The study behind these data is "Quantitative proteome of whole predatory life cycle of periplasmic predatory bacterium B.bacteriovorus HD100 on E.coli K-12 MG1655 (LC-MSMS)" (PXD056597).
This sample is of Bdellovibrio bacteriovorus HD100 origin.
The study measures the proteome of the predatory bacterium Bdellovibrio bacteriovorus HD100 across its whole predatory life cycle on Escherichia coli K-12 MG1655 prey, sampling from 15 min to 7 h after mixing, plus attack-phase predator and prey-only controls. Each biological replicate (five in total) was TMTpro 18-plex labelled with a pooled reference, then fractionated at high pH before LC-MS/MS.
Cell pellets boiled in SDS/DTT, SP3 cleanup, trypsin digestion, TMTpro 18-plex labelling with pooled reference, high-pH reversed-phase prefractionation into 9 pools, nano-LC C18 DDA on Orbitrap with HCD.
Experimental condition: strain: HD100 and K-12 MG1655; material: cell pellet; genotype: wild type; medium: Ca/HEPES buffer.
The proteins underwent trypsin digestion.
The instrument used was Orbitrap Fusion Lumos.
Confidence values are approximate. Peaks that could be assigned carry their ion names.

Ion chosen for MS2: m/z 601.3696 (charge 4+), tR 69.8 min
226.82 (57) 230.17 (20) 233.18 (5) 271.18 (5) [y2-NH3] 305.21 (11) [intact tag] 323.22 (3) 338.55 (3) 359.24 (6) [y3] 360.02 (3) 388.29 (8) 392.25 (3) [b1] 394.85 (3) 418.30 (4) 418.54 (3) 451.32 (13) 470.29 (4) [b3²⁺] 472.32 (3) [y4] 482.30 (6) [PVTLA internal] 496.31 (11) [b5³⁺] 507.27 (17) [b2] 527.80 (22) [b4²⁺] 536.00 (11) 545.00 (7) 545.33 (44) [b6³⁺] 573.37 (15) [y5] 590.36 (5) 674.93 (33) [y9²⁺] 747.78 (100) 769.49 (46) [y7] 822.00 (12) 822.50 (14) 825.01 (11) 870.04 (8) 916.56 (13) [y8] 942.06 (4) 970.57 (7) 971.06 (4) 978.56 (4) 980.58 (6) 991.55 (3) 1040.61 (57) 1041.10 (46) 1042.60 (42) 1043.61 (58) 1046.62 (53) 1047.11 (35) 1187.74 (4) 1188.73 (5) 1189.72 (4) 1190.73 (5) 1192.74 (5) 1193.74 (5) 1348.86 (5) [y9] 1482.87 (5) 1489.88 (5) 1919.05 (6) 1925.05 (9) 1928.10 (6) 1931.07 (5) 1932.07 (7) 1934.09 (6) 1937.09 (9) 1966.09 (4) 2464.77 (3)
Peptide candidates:
1. [+304.2071]-SDK[+304.2071]DK[+304.2071]FPVTLAIR (confidence 99%)
Mods: a TMTpro tag on the N-terminus, a TMTpro tag on K3 and a TMTpro tag on K5
Theoretical neutral mass: 2401.4515 Da
Mass error: -0.9 ppm
Bond coverage: 9 of 12
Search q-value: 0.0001
Protein match: Cys-tRNA(Pro)/Cys-tRNA(Cys) deacylase (Bd2844, Q6MJD5)
Order not fixed by the main ion series: P7-V8, A11-R13